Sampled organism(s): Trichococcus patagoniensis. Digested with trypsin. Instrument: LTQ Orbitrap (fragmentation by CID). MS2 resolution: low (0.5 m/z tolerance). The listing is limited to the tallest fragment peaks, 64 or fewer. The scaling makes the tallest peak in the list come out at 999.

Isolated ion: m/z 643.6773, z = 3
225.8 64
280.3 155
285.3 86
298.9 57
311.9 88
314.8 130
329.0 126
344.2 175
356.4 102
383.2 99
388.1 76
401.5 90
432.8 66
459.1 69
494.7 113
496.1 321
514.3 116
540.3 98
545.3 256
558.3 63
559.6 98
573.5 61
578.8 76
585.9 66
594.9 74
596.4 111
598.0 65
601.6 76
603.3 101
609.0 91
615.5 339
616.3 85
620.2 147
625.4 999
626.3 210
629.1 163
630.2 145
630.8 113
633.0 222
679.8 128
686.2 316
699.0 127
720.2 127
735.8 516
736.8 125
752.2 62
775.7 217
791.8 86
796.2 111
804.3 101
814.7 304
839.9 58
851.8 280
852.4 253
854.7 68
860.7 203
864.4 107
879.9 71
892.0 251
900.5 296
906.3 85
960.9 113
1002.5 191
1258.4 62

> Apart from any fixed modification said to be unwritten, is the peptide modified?
No modifications to list.

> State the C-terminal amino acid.
K (lysine).

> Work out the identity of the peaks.
344.2 (y4-H2O); 459.1 (y5); 540.3 (y6-H2O); 558.3 (y6); 585.9 (y12-H2O^2); 594.9 (y12^2); 686.2 (b12^2); 735.8 (b13^2); 851.8 (y16^2); 854.7 (b7); 892.0 (b17^2)

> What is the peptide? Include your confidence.
ILETFHLPSDFAVPAGSK (prob. 99%)

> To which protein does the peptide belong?
23S rRNA (Cytosine1962-C5)-methyltransferase (C8U37_106115, A0A2T5IMC5), residues 362 to 379.

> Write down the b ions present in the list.
b7, b12, b13 and b17.